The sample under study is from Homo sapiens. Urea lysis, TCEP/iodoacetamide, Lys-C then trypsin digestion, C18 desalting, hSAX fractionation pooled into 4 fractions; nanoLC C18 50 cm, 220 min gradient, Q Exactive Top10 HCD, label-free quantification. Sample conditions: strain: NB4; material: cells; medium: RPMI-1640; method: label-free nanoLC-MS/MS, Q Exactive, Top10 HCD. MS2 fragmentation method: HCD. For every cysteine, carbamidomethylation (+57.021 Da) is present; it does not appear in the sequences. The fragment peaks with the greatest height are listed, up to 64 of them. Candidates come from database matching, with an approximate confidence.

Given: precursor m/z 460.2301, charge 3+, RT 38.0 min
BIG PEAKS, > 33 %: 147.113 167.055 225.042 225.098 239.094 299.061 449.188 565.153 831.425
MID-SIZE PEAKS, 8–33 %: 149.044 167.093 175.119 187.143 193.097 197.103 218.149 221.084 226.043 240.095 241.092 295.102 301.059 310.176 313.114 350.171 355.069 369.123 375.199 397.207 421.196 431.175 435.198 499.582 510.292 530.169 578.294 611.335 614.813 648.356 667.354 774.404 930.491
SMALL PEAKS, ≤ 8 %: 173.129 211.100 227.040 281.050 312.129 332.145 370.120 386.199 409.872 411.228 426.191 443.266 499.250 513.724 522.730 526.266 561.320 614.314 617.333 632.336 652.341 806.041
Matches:
  SHSHVGYTLSYK (99%)
Chemical formula: C62H91N17O19
Calculated monoisotopic mass: 1377.6677 Da
Mass error: +0.5 ppm
Explained intensity: 29%
From protein: Hematopoietic SH2 domain-containing protein (HSH2D, Q96JZ2)
Residues: 61-72
Taxon: Homo sapiens
Labelled peaks: 147.113 [y1], 197.103 [a2], 225.098 [b2], 310.176 [y2], 312.129 [b3], 397.207 [y3], 421.196 [a4], 426.191 [b8-H2O²⁺], 431.175 [b4-H2O], 435.198 [b8²⁺], 449.188 [b4], 510.292 [y4], 611.335 [y5], 774.404 [y6], 831.425 [y7], 930.491 [y8]